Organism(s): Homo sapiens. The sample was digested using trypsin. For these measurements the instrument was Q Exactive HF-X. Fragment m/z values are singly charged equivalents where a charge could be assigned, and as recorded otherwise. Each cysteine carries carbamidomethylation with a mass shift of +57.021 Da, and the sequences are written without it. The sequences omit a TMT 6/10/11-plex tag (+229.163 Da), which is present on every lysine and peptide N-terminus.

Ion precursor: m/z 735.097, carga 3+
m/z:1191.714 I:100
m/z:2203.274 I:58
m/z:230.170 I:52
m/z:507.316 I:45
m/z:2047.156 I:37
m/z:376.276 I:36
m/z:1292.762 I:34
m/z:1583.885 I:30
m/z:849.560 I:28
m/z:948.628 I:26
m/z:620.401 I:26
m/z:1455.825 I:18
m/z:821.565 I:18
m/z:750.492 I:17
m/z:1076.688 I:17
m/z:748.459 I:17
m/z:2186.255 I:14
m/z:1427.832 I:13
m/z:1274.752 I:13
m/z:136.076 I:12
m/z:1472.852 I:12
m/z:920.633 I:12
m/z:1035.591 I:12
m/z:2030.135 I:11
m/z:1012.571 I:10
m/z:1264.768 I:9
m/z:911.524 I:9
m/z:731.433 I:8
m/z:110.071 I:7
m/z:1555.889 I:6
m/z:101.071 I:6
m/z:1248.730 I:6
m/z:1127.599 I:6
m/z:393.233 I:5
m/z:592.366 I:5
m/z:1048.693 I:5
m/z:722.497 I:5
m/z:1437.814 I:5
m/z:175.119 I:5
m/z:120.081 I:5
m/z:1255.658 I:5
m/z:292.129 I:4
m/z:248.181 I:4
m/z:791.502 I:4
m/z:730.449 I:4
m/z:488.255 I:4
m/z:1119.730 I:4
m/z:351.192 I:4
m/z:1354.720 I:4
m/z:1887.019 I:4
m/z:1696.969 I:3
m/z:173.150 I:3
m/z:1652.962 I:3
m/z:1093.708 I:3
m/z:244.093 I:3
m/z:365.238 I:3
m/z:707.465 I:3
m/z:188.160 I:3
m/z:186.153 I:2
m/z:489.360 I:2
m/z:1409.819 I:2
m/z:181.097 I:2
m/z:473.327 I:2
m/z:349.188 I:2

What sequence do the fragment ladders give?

From precursor m/z 735.097 and charge 3+, the neutral mass comes to 2202.269 Da.

y series, C-terminal residue first, counted from water plus a proton (19.018):
y1 376.276: +357.258 = K(+229.16)
y2 507.316: +131.040 = M
y3 620.401: +113.085 = L/I
y4 748.459: +128.058 = Q
y5 911.524: +163.065 = Y
y6 1012.571: +101.047 = T
y7 1127.599: +115.028 = D
y8 1255.658: +128.059 = Q
y9 1354.720: +99.062 = V
Last y ion to MH+: 848.56 = a gap, not read here

b series, read from the N-terminus, beginning at a proton (1.007):
b1 393.233: +392.226 = Y with the terminal +229.16
b2 750.492: +357.259 = K(+229.16)
b3 849.560: +99.068 = V
b4 948.628: +99.068 = V
b5 1076.688: +128.060 = Q
b6 1191.714: +115.026 = D
b7 1292.762: +101.048 = T
b8 1455.825: +163.063 = Y
b9 1583.885: +128.060 = Q
b10 1696.969: +113.084 = L/I
Step from the last b ion to MH+ less water: 488.30 = a gap consistent with K(+229.16) + M

Calculated mass 2202.269 Da; matched peptide YKVVQDTYQIMK. Note that the steps do not separate L from I.

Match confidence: 0.99
Explained peaks: imm Q = 101.071; imm Y = 136.076; intact tag = 230.170; internal-QD = 244.093; internal-YQ = 292.129; a1 = 365.238; y1 = 376.276; b1 = 393.233; y2 = 507.316; y3 = 620.401; a2 = 722.497; y4-H2O = 730.449; y4-NH3 = 731.433; y4 = 748.459; b2 = 750.492; a3 = 821.565; b3 = 849.560; y5 = 911.524; a4 = 920.633; b4 = 948.628; y6 = 1012.571; a5 = 1048.693; b5 = 1076.688; y7 = 1127.599; b6 = 1191.714; y8 = 1255.658; a7 = 1264.768; b7-H2O = 1274.752; b7 = 1292.762; y9 = 1354.720; a8 = 1427.832; b8-H2O = 1437.814; b8 = 1455.825; a9 = 1555.889; b9 = 1583.885; b10 = 1696.969; parent = 2203.274